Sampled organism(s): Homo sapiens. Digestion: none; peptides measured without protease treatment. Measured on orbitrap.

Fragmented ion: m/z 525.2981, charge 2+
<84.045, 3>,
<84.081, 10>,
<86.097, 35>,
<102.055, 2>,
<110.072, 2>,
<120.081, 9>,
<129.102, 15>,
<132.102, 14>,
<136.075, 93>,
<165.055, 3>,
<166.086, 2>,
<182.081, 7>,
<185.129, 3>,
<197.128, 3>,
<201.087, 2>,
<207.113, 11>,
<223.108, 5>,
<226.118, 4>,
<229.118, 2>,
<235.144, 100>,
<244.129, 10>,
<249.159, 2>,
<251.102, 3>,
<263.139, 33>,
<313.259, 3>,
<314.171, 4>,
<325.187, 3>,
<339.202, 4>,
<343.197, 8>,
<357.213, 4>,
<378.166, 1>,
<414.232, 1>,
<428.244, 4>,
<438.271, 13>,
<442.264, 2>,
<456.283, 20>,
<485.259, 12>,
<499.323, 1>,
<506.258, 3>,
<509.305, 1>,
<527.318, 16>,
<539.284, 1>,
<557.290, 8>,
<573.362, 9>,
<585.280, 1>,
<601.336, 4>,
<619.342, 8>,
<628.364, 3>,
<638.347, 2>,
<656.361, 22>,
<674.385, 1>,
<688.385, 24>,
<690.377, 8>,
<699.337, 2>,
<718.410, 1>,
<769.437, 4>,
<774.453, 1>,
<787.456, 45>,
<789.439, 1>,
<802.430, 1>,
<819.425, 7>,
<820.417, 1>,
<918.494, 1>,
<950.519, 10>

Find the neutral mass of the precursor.
1048.582 Da, which is the difference m/z − 1.00728 multiplied by 2.

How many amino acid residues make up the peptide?
Its length is 9 residues.

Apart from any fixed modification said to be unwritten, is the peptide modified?
None to report.

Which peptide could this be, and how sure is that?
VYVDKLAEL, confident

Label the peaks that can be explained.
84.045: Imm-E-H2O; 84.081: Imm-K-NH3; 86.097: Imm-L/I; 102.055: Imm-E; 132.102: y1; 136.075: Imm-Y; 185.129: int LA; 201.087: int AE; 235.144: a2; 244.129: int DK; 263.139: b2; 314.171: y3-H2O; 343.197: int VDK; 357.213: int DKL; 378.166: int YVD; 442.264: int KLAE; 456.283: int VDKL; 506.258: int YVDK; 573.362: y5; 688.385: y6; 718.410: b6; 769.437: y7-H2O; 787.456: y7; 918.494: b8; 950.519: y8